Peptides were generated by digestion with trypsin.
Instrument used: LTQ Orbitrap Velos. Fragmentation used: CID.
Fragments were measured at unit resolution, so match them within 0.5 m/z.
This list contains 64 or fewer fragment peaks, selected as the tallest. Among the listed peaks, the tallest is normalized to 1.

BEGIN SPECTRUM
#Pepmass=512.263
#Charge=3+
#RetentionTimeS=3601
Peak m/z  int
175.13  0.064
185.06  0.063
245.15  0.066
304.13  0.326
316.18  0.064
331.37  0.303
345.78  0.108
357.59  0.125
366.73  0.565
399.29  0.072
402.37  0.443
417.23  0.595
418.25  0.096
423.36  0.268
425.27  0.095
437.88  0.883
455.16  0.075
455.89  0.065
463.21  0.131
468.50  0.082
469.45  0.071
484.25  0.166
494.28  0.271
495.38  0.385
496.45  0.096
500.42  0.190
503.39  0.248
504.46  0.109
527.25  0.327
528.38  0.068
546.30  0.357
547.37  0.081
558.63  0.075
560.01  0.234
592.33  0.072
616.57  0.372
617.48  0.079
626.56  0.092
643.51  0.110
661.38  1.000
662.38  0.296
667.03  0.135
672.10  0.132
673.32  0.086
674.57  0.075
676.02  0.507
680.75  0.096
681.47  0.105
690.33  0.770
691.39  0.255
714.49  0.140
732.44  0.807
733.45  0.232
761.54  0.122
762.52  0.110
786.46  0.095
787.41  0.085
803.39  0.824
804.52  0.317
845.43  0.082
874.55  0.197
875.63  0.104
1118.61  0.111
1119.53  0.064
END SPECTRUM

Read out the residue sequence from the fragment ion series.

Precursor at m/z 512.263 and 3+, hence neutral mass 1533.767 Da.

Here is the y series, read from the C-terminus and starting from water plus a proton (19.018):
y1 175.13: +156.11 = R
y2 304.13: +129.00 = E
y3 417.23: +113.10 = L/I
y4 546.30: +129.07 = E
y5 661.38: +115.08 = D
y7 845.43: +184.05 = possibly A + L/I, or P + S
Remaining mass between the last y ion and MH+: 689.34 = unidentified residues

b series (read from the N-terminus; start 1.007, a proton):
b2 185.06: +184.05 = possibly A + L/I, or P + S
b ion 527.25: +342.19 = possibly R + W
b ion 690.33: +163.08 = Y
b ion 803.39: +113.06 = L/I
b ion 874.55: +71.16 = A
b ion 1118.61: +244.06 = possibly D + E, or F + P, or L/I + M, or M(+15.99) + P
Beyond the last b ion, up to the whole peptide (MH+, less water): 398.15 = unidentified residues

Combined: <gap 184.05><gap 342.19>YLADELER. These steps give only the mass of each gap. Mass does not tell L from I, so L stands for either.

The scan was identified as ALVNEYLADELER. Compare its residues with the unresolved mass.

The gap of 184.05 is AL, calculated 184.121.
The gap of 342.19 is VNE, calculated 342.154.
Peptide mass: 1533.767 Da (calculated).

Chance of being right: 99%
Peak annotations: 175.13 (y1) | 185.06 (b2) | 304.13 (y2) | 331.37 (y5^2) | 345.78 (b6^2) | 366.73 (y6^2) | 399.29 (y3-18) | 402.37 (b7^2) | 417.23 (y3) | 418.25 (y3 13C) | 423.36 (y7^2) | 437.88 (b8^2) | 495.38 (b9^2) | 527.25 (b5) | 528.38 (b5 13C) | 546.30 (y4) | 547.37 (y4 13C) | 560.01 (b10^2) | 616.57 (b11^2) | 626.56 (y10^2) | 661.38 (y5) | 662.38 (y5 13C) | 667.03 (y11-18^2) | 676.02 (y11^2) | 680.75 (b12^2) | 690.33 (b6) | 691.39 (b6 13C) | 732.44 (y12^2 or y6) | 803.39 (b7) | 804.52 (b7 13C) | 845.43 (y7) | 874.55 (b8) | 875.63 (b8 13C) | 1118.61 (b10)